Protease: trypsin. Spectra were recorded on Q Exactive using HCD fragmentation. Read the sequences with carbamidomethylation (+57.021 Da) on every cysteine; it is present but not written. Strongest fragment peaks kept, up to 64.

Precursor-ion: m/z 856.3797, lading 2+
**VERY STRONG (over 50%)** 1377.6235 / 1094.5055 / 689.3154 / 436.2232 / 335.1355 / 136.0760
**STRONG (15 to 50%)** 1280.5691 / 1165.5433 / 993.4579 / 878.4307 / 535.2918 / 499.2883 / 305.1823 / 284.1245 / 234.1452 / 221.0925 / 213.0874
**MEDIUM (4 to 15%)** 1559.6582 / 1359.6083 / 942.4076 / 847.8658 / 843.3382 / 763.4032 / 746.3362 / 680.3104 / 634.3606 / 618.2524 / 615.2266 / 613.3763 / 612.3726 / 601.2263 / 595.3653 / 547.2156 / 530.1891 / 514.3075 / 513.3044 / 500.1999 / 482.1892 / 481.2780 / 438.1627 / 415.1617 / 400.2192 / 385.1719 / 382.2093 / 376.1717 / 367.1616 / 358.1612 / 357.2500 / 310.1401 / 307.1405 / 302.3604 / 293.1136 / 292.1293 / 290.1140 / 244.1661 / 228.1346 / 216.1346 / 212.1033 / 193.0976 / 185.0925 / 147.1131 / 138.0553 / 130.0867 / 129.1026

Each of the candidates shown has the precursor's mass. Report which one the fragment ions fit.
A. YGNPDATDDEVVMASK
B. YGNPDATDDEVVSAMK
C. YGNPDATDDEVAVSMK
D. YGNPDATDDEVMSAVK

A.

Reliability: 99%
Annotation: 136.08 immonium Y | 689.32 y13++ | 1377.62 y13+ | 335.14 b3+ | 1094.51 y10+ | 436.22 y4+ | 221.09 b2+ | 1165.54 y11+ | 993.46 y9+ | 305.18 y3+ | 234.15 y2+ | 535.29 y5+ | 213.09 internal PD | 1280.57 y12+ | 284.12 internal PDA | 878.43 y8+ | 530.19 b5-NH3+ | 680.31 y13-H2O++ | 763.40 y7+ | 147.11 y1+ | 601.23 b6-NH3+ | 129.10 y1-H2O+ | 634.36 y6+ | 500.20 internal PDATD | 185.09 internal PD-CO | 618.25 b6+ | 615.23 internal PDATDD | 385.17 internal PDAT | 307.14 a3+ | 547.22 b5+ | 212.10 internal NP | 746.34 y14++ | 193.10 a2+ | 847.87 precursor-NH3++ | 130.09 y1-NH3+ | 415.16 b4-NH3+ | 216.13 y2-H2O+ | 1359.61 y13-H2O+